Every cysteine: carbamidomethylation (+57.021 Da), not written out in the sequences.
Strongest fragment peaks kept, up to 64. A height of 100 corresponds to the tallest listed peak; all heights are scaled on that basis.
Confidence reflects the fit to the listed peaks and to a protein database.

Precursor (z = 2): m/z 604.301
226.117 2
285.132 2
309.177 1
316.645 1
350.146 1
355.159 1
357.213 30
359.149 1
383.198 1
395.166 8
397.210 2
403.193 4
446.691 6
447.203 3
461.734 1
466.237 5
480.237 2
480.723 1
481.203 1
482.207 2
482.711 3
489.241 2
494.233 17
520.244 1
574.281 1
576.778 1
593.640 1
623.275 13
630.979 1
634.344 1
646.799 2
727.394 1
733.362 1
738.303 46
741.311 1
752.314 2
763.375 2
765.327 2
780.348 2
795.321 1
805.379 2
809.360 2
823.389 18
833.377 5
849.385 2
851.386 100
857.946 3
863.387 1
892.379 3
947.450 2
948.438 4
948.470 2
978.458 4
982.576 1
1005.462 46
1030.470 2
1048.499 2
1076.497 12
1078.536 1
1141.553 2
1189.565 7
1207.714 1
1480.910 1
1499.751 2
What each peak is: 226.117: int. PGA; 357.213: y4; 395.166: b4; 466.237: a5; 481.203: int. DHVE; 494.233: b5; 623.275: b6; 738.303: b7; 823.389: a8; 833.377: b8-H2O; 851.386: b8; 948.438: b9; 1005.462: b10; 1048.499: a11; 1076.497: b11
Peptide candidates: {"AADHVEDLPGAL": 0.99}
Mods: none; Elemental formula: C52H82N14O19; Intensity explained: 77%; Backbone bonds with an ion: 8 of 11; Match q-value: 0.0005; Observed mass: 1206.587 Da; Peptide ends: one end was not made by the enzyme

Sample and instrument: Species of origin: Rattus norvegicus. The sample: material: mesenteric artery; extract: anti-acetylated tubulin immunoprecipitation, trypsin and Glu-C digest. The protease here was trypsin. Spectra were acquired on timsTOF Pro. Fragment peaks have been charge-reduced to 1+ wherever their charge could be determined.